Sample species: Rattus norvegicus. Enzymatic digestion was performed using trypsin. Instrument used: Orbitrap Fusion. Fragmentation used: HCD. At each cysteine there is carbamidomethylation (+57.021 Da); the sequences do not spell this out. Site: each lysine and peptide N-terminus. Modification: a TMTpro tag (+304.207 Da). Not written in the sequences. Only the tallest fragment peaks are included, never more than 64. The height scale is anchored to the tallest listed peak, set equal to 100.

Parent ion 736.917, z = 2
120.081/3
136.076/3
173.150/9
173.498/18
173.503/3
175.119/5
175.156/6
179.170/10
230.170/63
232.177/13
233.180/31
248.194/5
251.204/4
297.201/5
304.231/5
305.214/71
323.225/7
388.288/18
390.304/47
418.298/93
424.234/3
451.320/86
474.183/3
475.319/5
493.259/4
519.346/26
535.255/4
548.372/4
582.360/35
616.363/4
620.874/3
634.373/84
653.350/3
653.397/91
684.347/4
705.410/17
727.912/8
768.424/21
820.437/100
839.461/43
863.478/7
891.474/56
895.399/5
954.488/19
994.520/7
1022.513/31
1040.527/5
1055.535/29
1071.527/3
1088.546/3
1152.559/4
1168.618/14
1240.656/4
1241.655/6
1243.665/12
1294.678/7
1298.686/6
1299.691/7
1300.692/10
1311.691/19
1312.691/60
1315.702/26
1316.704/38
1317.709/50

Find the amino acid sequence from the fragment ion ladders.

The neutral mass calculated from the precursor m/z 736.917 and charge 2+ is 1471.819 Da.

y ladder, read from the C-terminal end, beginning with water plus a proton (19.018):
y1 451.320: +432.302 = K(+304.21)
y2 582.360: +131.040 = M
y3 653.397: +71.037 = A
y4 768.424: +115.027 = D
y5 839.461: +71.037 = A
y6 954.488: +115.027 = D
y7 1055.535: +101.047 = T
The whole peptide (MH+) lies 417.29 above the last y ion, matching L/I with the terminal +304.21

b series (read from the N-terminus; start 1.007, a proton):
b1 418.298: +417.291 = L/I with the terminal +304.21
b2 519.346: +101.048 = T
b3 634.373: +115.027 = D
b4 705.410: +71.037 = A
b5 820.437: +115.027 = D
b6 891.474: +71.037 = A
b7 1022.513: +131.039 = M
Going from the last b ion to the whole peptide (MH+ minus water): 432.30 = K(+304.21)

Matched to LTDADAMK, 1471.820 Da calc. The ladders do not distinguish L from I.

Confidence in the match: secure, 99%
Explained peaks: 451.320 [y1] | 582.360 [y2] | 653.397 [y3] | 768.424 [y4] | 839.461 [y5] | 954.488 [y6] | 1055.535 [y7] | 418.298 [b1] | 519.346 [b2] | 634.373 [b3] | 705.410 [b4] | 820.437 [b5] | 891.474 [b6] | 1022.513 [b7] | 616.363 [b3-H2O] | 390.304 [a1] | 863.478 [a6] | 994.520 [a7] | 727.912 [parent-H2O 2+] | 305.214 [tag ion]